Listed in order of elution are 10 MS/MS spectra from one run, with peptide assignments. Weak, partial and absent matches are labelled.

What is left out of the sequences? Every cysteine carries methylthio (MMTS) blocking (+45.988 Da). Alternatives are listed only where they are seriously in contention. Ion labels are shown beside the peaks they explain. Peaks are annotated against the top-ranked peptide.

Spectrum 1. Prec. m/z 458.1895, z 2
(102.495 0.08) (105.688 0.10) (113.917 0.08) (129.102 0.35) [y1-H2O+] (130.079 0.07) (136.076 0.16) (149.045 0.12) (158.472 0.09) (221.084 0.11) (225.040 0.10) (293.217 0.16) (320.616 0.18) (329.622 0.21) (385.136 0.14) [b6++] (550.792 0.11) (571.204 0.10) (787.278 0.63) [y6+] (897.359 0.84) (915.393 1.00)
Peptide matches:
1. KCM[+15.9949]QDTK, probability 0.50

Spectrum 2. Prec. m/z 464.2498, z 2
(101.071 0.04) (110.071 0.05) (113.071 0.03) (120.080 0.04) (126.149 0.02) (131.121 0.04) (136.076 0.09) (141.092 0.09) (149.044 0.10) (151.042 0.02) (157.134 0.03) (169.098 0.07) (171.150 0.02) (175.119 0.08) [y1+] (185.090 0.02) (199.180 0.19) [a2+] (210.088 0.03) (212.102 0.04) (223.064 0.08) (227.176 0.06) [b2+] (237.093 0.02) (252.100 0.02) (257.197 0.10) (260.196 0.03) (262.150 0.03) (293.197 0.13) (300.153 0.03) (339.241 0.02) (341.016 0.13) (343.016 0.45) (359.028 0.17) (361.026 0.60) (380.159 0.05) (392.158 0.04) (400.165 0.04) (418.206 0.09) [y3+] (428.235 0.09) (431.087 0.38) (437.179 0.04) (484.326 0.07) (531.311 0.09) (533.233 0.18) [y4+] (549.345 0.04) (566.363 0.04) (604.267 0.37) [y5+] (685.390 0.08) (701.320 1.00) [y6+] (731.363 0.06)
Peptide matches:
1. LLPADNER, probability 0.75

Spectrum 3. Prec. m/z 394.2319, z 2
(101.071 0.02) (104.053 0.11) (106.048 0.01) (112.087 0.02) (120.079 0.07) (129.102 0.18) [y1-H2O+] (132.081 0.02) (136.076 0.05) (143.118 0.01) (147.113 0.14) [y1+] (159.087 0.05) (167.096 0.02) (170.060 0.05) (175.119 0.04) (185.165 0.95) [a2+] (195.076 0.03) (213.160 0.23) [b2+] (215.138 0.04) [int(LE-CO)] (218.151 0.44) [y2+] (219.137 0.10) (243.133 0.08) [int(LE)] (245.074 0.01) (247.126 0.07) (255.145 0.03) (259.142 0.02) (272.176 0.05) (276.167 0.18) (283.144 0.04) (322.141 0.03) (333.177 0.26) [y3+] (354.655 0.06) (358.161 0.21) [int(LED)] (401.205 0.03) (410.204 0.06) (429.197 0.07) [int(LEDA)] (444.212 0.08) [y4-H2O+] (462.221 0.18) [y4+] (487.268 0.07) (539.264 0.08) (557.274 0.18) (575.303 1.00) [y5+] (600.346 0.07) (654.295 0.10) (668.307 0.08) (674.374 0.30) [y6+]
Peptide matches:
1. LVLEDAK, probability 0.95

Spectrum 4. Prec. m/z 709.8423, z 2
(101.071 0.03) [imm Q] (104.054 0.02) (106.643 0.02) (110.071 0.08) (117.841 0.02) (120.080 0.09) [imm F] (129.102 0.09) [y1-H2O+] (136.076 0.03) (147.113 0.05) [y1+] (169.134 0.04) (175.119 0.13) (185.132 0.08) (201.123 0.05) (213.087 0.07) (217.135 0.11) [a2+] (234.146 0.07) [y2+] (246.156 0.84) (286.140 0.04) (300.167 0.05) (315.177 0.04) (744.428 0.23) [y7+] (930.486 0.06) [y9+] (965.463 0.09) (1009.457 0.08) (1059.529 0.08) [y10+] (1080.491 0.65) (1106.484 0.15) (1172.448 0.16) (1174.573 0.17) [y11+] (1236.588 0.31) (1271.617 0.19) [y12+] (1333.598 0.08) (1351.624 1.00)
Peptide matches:
1. FPDEDAPSVVQSK, probability 0.95

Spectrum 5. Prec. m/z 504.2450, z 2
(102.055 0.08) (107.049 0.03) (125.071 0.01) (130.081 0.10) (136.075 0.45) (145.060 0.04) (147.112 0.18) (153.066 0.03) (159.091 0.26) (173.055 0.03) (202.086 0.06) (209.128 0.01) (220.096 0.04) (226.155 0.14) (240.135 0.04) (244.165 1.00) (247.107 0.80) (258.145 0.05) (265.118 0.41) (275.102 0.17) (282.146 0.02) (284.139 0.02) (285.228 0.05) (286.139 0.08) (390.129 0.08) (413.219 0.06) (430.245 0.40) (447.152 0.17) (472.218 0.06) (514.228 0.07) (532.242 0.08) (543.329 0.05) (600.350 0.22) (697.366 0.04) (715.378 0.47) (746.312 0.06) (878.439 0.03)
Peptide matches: no peptide assigned

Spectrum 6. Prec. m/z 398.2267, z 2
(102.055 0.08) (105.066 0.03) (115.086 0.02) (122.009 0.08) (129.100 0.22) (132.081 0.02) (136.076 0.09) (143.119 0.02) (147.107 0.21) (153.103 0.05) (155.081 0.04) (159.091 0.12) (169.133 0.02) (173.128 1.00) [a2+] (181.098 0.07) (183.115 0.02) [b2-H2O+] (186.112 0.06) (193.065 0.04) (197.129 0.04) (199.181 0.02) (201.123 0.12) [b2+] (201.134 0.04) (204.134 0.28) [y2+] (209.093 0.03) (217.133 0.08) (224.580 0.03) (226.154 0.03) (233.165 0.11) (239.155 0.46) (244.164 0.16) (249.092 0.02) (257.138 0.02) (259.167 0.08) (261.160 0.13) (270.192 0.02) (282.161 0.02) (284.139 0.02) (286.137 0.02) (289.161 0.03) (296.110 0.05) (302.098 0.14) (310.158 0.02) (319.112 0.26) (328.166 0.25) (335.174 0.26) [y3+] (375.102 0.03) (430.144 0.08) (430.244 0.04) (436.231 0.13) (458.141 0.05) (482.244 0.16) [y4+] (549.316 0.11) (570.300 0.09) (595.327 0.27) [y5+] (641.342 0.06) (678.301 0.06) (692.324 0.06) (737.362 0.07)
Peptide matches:
1. SILFMGK, probability 0.60

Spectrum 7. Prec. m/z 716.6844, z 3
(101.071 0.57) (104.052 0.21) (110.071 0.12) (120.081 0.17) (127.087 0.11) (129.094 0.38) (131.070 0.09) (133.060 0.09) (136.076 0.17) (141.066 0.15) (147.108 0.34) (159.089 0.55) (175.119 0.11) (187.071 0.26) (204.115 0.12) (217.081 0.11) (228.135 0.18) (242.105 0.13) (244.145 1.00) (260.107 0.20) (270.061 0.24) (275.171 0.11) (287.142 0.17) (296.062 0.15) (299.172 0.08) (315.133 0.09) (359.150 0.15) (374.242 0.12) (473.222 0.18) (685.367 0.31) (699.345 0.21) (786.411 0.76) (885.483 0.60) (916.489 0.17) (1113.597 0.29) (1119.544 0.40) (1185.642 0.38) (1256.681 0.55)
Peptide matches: no peptide assigned
Part of the spectrum fits: ADQDTMQVAADIVTSSHVQK/3 at m/z 715.35, with b2+ 187.071, y2+ 275.171, b3+ 315.133, y3+ 374.242, y6+ 685.367, y7+ 786.411, y8+ 885.483, y10+ 1113.597

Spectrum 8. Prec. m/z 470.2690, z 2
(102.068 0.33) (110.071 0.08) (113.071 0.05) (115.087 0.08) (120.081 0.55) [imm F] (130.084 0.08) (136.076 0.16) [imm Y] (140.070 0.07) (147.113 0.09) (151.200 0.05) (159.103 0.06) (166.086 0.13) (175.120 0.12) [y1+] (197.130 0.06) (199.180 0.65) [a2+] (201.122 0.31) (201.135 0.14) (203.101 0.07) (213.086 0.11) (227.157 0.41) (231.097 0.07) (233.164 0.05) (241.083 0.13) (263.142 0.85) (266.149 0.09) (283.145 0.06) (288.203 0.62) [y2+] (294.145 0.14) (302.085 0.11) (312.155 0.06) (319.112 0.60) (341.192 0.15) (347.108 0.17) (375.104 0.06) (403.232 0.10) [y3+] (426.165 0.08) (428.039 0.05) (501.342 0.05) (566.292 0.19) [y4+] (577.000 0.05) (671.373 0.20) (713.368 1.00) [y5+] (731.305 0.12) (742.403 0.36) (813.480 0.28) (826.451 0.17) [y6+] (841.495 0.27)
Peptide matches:
1. LLFYDLR, probability 0.95

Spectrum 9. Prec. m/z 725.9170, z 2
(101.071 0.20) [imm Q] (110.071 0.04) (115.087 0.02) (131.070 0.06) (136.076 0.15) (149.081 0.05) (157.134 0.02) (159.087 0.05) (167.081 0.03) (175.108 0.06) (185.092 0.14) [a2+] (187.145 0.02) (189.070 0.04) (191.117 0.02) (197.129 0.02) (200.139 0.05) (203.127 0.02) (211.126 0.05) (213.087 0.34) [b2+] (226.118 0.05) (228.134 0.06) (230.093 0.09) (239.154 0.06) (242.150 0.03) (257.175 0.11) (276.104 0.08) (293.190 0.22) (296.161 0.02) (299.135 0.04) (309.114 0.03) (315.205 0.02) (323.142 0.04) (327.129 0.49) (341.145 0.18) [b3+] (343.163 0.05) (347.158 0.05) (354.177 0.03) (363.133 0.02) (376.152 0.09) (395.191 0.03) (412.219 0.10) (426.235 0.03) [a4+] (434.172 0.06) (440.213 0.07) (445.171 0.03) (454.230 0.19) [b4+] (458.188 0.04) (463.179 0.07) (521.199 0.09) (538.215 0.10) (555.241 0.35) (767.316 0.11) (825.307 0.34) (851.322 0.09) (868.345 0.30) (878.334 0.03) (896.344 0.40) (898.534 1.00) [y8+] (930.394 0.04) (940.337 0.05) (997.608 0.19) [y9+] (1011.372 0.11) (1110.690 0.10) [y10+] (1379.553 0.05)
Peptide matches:
1. DPQLVPILVETAR, probability 0.65

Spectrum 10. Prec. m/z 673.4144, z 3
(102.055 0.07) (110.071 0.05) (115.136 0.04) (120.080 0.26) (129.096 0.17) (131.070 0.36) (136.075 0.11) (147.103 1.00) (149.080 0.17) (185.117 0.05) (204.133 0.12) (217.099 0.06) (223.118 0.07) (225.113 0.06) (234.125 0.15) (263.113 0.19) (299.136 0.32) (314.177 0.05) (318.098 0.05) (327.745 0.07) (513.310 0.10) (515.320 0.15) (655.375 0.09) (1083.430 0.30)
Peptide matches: no peptide assigned

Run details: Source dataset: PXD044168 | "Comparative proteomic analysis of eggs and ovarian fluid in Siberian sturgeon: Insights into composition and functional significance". Source organism: Acipenser baerii. Comparative proteomic study of eggs and ovarian fluid collected from the same five hormonally stimulated Siberian sturgeon females in the spawning season. The aim was to characterise the protein composition of both materials and identify differentially abundant proteins and their functions. Proteolysis: trypsin. What were the spectra measured on? Orbitrap Exploris 480.